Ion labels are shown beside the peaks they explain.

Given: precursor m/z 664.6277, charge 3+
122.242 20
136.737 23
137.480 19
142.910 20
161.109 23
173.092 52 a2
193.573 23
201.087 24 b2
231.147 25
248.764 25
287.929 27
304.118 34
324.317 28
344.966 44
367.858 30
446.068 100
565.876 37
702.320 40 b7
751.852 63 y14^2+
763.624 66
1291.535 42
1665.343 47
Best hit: AEDSSVIDDSSDEHASLSK - 60%; none of these - 40%
Neutral mass: 1990.861 Da

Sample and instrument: The biological material was derived from Arabidopsis thaliana. Recorded for this sample: strain: Col-0; extract: anti-YFP co-immunoprecipitate. The protease used was trypsin. MS instrument: Q Exactive. Fragment peaks have been charge-reduced to 1+ wherever their charge could be determined.